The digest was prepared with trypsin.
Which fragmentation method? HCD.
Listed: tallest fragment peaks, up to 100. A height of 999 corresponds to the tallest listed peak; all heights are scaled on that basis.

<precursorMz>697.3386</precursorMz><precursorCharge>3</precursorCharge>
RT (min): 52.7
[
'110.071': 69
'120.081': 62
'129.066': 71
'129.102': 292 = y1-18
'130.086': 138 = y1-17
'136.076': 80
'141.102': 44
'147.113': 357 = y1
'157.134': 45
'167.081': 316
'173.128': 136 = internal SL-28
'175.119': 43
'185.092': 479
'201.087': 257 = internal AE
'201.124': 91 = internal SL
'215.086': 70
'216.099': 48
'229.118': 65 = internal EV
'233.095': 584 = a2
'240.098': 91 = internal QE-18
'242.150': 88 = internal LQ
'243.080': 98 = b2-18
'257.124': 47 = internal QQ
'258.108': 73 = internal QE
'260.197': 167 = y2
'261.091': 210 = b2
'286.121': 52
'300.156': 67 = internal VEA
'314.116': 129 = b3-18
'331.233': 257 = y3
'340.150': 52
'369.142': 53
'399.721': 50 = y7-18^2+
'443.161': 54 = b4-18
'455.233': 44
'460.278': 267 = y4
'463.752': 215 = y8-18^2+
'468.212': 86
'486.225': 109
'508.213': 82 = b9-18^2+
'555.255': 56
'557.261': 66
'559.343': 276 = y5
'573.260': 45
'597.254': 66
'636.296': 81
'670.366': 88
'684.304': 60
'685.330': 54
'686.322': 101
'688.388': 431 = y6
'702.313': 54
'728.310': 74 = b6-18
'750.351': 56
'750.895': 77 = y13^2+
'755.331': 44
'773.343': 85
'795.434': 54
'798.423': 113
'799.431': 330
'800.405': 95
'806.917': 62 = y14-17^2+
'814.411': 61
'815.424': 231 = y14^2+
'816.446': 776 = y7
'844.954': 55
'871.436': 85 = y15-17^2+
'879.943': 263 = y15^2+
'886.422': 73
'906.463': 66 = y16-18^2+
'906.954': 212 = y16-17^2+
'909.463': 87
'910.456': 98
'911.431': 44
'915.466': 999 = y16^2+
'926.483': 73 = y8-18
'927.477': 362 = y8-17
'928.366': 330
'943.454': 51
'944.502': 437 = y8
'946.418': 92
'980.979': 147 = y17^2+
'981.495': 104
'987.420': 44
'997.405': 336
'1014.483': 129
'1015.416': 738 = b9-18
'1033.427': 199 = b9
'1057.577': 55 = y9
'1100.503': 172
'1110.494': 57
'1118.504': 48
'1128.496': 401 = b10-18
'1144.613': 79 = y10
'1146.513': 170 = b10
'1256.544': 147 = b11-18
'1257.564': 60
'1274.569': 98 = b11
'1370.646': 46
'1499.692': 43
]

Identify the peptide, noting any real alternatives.
- EMAEERAESLQQEVEALK | confident

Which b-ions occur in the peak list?
b2, b9, b10 and b11.

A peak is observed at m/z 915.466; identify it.
The signal at m/z 915.466 is annotated y16^2+: the last 16 residues (AEERAESLQQEVEALK), charge 2+.